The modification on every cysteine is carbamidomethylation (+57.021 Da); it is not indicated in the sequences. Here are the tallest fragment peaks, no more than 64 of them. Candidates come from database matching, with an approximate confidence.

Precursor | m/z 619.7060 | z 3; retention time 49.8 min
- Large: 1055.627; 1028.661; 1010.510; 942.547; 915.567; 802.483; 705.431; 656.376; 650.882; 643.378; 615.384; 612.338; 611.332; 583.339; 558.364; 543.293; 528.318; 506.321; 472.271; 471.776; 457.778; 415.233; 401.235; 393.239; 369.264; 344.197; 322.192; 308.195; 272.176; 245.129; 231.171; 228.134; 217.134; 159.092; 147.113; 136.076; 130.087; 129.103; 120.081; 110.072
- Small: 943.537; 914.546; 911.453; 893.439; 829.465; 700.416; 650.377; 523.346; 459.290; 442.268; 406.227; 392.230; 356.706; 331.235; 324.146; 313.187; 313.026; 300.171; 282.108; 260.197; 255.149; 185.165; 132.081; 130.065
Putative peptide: VLRHHWILPFVQALK [99%]
Mods: none
Calculated monoisotopic mass: 1856.0937 Da
Mass error: +1.3 ppm
Protein: U6 snRNA phosphodiesterase 1 (USB1, Q9BQ65)
Species: Homo sapiens
Residues the ladder does not order: V1-R3
Assigned peaks: y1 (147.113), y2 (260.197), y3 (331.235), y4 (459.290), y5 (558.364), y6 (705.431), y7 (802.483), y8 (915.567), y9 (1028.661), b3 (369.264), b4 (506.321), b5 (643.378), b5^2 (322.192), b6 (829.465), b6^2 (415.233), b7 (942.547), b7^2 (471.776), b8 (1055.627), b8^2 (528.318), b10^2 (650.377), y1-18 (129.103), y1-17 (130.087), y4-17 (442.268), b5-18^2 (313.187), b6-18^2 (406.227), a2 (185.165), a5 (615.384), a7 (914.546), int(PF-28) (217.134), int(VQ) (228.134), int(PF) (245.129), int(WI-28) (272.176), int(WI) (300.171), int(HW) (324.146), int(PFV) (344.197), int(PFVQA) (543.293), int(PFVQAL) (656.376), immonium H (110.072), immonium F (120.081), immonium W (159.092), b10^2 13C (650.882)

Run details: The sample derives from Homo sapiens. Ion dissociation was performed by HCD.